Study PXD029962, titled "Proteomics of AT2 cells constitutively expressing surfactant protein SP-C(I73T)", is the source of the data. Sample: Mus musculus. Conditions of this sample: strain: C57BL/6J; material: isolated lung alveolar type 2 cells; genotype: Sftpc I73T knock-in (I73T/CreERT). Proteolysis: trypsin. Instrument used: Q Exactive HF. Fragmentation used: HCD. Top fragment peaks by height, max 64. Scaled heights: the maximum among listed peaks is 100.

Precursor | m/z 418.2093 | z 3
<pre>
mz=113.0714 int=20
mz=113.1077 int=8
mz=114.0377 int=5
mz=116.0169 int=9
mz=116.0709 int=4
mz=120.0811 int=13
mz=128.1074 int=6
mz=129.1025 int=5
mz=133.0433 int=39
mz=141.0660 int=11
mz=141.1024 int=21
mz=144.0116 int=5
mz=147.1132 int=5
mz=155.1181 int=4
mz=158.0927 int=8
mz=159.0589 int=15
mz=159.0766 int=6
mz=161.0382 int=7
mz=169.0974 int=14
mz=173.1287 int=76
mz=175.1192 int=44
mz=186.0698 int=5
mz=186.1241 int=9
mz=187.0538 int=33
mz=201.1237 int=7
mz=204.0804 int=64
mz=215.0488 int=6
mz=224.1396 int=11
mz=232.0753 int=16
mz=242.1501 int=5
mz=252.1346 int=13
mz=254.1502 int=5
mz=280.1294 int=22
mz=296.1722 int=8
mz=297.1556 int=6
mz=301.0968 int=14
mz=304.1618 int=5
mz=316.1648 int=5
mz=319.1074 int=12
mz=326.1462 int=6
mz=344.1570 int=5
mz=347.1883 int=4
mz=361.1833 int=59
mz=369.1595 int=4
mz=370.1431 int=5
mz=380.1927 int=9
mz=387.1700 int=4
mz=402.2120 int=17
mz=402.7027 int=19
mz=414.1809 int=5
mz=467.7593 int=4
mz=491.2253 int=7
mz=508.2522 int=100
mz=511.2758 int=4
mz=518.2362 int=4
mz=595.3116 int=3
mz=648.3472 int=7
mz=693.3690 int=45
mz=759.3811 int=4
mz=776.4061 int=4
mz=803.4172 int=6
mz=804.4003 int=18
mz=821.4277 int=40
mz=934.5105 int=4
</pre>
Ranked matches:
- C[+57.0215]ASIQK[+57.0215]FGER, 45%
- C[+57.0215]ASLQK[+57.0215]FGER, 45%
Fragment annotation, assuming the first:
| m/z | ion |
|---|---|
| 175.1192 | y1 |
| 304.1618 | y2 |
| 361.1833 | y3 |
| 508.2522 | y4 |
| 693.3690 | y5 |
| 347.1883 | y5++ |
| 821.4277 | y6 |
| 934.5105 | y7 |
| 467.7593 | y7++ |
| 511.2758 | y8++ |
| 232.0753 | b2 |
| 319.1074 | b3 |
| 158.0927 | y1-NH3 |
| 344.1570 | y3-NH3 |
| 491.2253 | y4-NH3 |
| 803.4172 | y6-H2O |
| 804.4003 | y6-NH3 |
| 402.2120 | y6-H2O++ |
| 402.7027 | y6-NH3++ |
| 301.0968 | b3-H2O |
| 414.1809 | b4-H2O |
| 133.0433 | a1 |
| 204.0804 | a2 |
| 141.0660 | internal-AS-H2O |
| 159.0766 | internal-AS |
| 173.1287 | internal-SI-CO |
| 201.1237 | internal-SI |
| 242.1501 | internal-IQ |
| 120.0811 | imm F |